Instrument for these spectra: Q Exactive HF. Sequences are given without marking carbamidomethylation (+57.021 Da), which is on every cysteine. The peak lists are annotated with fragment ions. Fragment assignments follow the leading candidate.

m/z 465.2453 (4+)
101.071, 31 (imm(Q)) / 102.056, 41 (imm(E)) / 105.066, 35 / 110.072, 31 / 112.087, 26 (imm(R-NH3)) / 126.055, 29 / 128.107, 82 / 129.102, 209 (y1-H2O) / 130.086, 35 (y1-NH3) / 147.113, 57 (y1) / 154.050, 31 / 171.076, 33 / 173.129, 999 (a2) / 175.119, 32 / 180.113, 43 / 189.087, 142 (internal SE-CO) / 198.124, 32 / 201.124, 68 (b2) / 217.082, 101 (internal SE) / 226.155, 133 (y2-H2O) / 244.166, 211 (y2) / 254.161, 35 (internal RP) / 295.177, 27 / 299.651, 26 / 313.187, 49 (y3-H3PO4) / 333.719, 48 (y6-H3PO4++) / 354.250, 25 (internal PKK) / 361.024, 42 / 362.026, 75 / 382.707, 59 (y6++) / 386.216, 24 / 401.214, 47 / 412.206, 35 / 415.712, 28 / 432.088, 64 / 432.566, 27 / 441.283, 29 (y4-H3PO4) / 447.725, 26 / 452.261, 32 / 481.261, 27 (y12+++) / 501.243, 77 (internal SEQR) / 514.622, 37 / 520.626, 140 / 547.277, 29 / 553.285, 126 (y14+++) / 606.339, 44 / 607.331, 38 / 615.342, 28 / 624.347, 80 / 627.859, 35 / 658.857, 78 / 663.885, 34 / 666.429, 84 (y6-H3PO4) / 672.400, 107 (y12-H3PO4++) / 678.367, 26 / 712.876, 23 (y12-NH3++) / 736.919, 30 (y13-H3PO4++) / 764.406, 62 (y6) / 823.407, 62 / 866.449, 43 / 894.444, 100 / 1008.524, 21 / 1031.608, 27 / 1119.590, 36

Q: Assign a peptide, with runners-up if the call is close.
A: SISEQRPPQAPKKS(ph)PK (near certain)

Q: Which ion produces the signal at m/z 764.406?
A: m/z 764.406, ion y6, the last 6 residues (PKKSPK), charge 1+.

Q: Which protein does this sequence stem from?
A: NHS-like protein 3 (NHSL3, Q9P206), residues 946 to 961.

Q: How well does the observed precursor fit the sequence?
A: From the calculated m/z, 465.2450, an error of +0.6 ppm follows.

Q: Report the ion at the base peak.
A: m/z 173.129 is identified as a2, representing the first 2 residues (SI), charge 1+, minus CO.